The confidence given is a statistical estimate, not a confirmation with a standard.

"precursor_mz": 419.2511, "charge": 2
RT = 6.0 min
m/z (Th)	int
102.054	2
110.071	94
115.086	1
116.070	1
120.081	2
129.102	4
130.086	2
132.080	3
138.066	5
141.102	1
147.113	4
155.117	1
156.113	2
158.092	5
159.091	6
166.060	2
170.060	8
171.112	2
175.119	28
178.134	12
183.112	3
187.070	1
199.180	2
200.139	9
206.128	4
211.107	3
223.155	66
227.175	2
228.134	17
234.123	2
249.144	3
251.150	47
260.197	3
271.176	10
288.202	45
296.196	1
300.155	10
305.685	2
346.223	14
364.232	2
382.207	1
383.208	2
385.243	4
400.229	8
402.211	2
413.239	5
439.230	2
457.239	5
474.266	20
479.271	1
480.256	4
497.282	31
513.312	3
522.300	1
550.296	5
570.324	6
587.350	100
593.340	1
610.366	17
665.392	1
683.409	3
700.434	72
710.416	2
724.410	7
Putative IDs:
  HLLGEIR (firm, 98%)
Mods: none
Calculated monoisotopic mass: 836.4868 Da
Measured neutral mass: 836.488 Da
Ion assignments: 102.054 is immonium E, 110.071 is immonium H, 158.092 is y1-17, 171.112 is internal LG, 175.119 is y1, 187.070 is internal GE, 199.180 is internal LL-28, 223.155 is a2, 227.175 is internal LL, 251.150 is b2, 271.176 is y2-17, 288.202 is y2, 300.155 is internal LGE, 346.223 is b3-18, 364.232 is b3, 413.239 is internal LLGE, 457.239 is y4-17, 474.266 is y4, 522.300 is a5, 550.296 is b5, 570.324 is y5-17, 587.350 is y5, 683.409 is y6-17, 700.434 is y6

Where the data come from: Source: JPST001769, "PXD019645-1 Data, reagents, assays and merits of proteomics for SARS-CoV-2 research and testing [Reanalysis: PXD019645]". Protease for the digest: trypsin. The instrument used was Orbitrap Fusion Lumos.